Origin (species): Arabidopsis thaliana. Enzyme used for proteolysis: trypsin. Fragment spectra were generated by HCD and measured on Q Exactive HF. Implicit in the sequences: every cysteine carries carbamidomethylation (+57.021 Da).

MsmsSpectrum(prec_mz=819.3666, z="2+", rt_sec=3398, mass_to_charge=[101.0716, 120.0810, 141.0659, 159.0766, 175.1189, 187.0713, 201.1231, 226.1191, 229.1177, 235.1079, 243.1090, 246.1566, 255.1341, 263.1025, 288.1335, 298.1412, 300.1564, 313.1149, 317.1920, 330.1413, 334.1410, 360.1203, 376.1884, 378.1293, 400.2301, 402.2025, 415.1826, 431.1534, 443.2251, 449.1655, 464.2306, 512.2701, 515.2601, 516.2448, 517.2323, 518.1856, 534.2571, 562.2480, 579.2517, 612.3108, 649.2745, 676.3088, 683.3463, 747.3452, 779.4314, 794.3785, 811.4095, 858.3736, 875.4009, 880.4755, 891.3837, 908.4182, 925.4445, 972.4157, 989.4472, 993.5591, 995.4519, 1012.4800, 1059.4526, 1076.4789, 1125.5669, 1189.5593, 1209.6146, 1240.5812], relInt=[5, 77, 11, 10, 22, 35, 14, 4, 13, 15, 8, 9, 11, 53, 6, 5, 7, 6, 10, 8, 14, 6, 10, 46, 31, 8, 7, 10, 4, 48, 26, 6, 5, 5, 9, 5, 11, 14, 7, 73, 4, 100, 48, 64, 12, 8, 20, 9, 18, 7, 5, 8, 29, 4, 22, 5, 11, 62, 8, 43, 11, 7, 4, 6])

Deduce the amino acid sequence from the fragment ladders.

Taking the precursor at m/z 819.3666 with its charge of 2+, we get a neutral mass of 1636.719 Da.

Starting from water plus a proton (19.018), the y series reads from the C-terminus:
y1 175.1189: +156.1011 = R
y2 246.1566: +71.0377 = A
y3 317.1920: +71.0354 = A
y4 464.2306: +147.0386 = M(+15.99)
y5 579.2517: +115.0211 = D
y6 676.3088: +97.0571 = P
y7 747.3452: +71.0364 = A
y8 875.4009: +128.0557 = Q
y9 989.4472: +114.0463 = N
y10 1076.4789: +87.0317 = S
y11 1189.5593: +113.0804 = L/I
End of the y ladder to MH+: 448.17 = a gap that this step does not resolve

The b-ion series, read from the N-terminus, with a start of 1.007 (one proton):
b? 187.0713: +186.0640 = possibly W, or A + D, or E + G
b? 334.1410: +147.0697 = F
b? 449.1655: +115.0245 = D
b? 562.2480: +113.0825 = L/I
b? 649.2745: +87.0265 = S
b? 891.3837: +242.1092 = possibly E + L/I, or N + Q

Reading, N- to C-terminus: [gap 186.0640]FDLSNQAPDM(ox)AAR (unresolved stretches are given as masses). I and L are not distinguished.

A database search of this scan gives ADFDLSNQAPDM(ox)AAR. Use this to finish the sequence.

The gap of 186.0640 is AD, calculated 186.064.
The peptide's calculated mass is 1636.715 Da.

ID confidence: 0.99
Annotation:
175.1189	y1
246.1566	y2
317.1920	y3
464.2306	y4
579.2517	y5
676.3088	y6
747.3452	y7
875.4009	y8
989.4472	y9
1076.4789	y10
1189.5593	y11
187.0713	b2
334.1410	b3
449.1655	b4
562.2480	b5
649.2745	b6
891.3837	b8
400.2301	y4-64
515.2601	y5-64
612.3108	y6-64
683.3463	y7-64
811.4095	y8-64
858.3736	y8-17
925.4445	y9-64
972.4157	y9-17
1012.4800	y10-64
1059.4526	y10-17
1125.5669	y11-64
431.1534	b4-18
159.0766	a2
534.2571	a5
201.1231	int LS
229.1177	int DL
235.1079	int DF-28
243.1090	int NQ
263.1025	int DF
330.1413	int SNQ
360.1203	int PDM(ox)
376.1884	int FDL
378.1293	int DFD
443.2251	int LSNQ
101.0716	immonium Q
120.0810	immonium F